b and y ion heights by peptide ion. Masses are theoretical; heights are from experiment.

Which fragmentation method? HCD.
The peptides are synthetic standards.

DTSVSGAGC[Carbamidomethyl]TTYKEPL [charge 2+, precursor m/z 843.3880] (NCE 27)
132.102 5 y_1;
217.082 6 b_2;
229.155 100 y_2;
304.114 7 b_3;
358.197 4 y_3;
403.182 4 b_4;
486.292 12 y_4;
490.214 4 b_5;
618.273 3 b_7;
642.300 2 y_12(2+);
649.356 5 y_5;
729.314 2 b_14(2+);
750.403 3 y_6;
851.451 3 y_7;
1011.482 3 y_8;
1037.420 3 b_11;
1068.503 10 y_9;
1139.540 3 y_10;
1196.562 9 y_11;
1283.594 14 y_12;
1457.621 14 b_14

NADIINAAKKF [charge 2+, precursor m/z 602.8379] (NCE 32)
166.086 5 y_1;
186.087 100 b_2;
294.181 24 y_2;
301.114 62 b_3;
396.242 3 y_7(2+);
414.198 27 b_4;
422.276 18 y_3;
452.784 5 y_8(2+);
456.251 2 b_9(2+);
493.313 10 y_4;
510.298 10 y_9(2+);
527.282 11 b_5;
545.816 15 y_10(2+);
564.350 12 y_5;
678.393 42 y_6;
712.362 2 b_7;
783.400 1 b_8;
791.477 51 y_7;
904.561 21 y_8;
1019.588 39 y_9;
1090.625 4 y_10

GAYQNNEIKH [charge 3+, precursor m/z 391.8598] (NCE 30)
129.066 32 b_2;
156.077 100 y_1;
284.172 25 y_2;
292.129 25 b_3;
320.674 4 y_5(2+);
377.696 13 y_6(2+);
397.256 12 y_3;
441.725 19 y_7(2+);
523.257 16 y_8(2+);
526.298 7 y_4;
640.341 9 y_5;
754.384 31 y_6

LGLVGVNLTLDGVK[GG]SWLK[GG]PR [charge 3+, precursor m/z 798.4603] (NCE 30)
171.113 10 b_2;
175.119 5 y_1;
272.172 48 y_2;
284.197 57 b_3;
383.265 9 b_4;
440.287 6 b_5;
514.310 27 y_3;
571.825 13 y_7(2+);
627.394 20 y_4;
649.870 10 y_9(2+);
707.383 13 y_10(2+);
763.926 9 y_11(2+);
813.473 17 y_5;
814.449 24 y_12(2+);
870.991 14 y_13(2+);
900.505 44 y_6;
928.013 40 y_14(2+);
977.547 17 y_15(2+);
1006.058 100 y_16(2+);
1055.592 37 y_17(2+);
1140.645 11 y_19(2+);
1142.643 23 y_7;
1298.733 21 y_9;
1413.760 15 y_10;
1526.844 8 y_11;
1627.891 5 y_12

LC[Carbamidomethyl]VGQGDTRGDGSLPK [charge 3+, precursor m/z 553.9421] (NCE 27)
147.113 2 y_1;
244.166 15 y_2;
274.122 32 b_2;
373.190 4 b_3;
465.754 17 y_9(2+);
501.303 3 y_5;
551.778 7 y_11(2+);
615.807 5 y_12(2+);
644.318 61 y_13(2+);
693.852 100 y_14(2+);
730.319 2 b_7;
757.357 4 b_15(2+);
773.868 27 y_15(2+);
1044.489 3 b_10;
1303.570 1 b_13

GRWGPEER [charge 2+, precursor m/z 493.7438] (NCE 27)
175.119 43 y_1;
214.130 14 b_2;
304.162 100 y_2;
587.278 29 y_5;
683.326 100 b_6;
773.358 29 y_6;
812.369 29 b_7

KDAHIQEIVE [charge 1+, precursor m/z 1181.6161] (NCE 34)
244.129 3 b_2;
247.129 2 y_2;
315.166 4 b_3;
452.225 75 b_4;
565.309 100 b_5;
617.314 2 y_5;
693.368 28 b_6;
822.410 67 b_7;
867.457 6 y_7;
935.495 60 b_8;
938.494 7 y_8;
1034.563 31 b_9;
1053.521 2 y_9

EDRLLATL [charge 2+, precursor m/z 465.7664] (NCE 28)
132.102 57 y_1;
233.150 51 y_2;
304.187 3 y_3;
314.177 2 b_5(2+);
400.219 3 b_7(2+);
401.178 7 b_3;
514.262 9 b_4;
627.346 37 b_5;
698.383 100 b_6;
799.431 55 b_7;
801.483 4 y_7

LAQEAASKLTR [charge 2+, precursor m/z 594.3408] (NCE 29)
175.119 10 y_1;
185.128 26 b_2;
276.167 9 y_2;
313.187 27 b_3;
373.730 4 y_7(2+);
389.251 15 y_3;
438.251 6 y_8(2+);
442.230 16 b_4;
502.280 100 y_9(2+);
513.267 10 b_5;
517.346 11 y_4;
537.799 87 y_10(2+);
584.304 6 b_6;
604.378 37 y_5;
671.336 1 b_7;
675.415 60 y_6;
746.452 74 y_7;
875.495 72 y_8;
912.515 4 b_9;
1003.553 27 y_9;
1013.563 3 b_10;
1074.590 5 y_10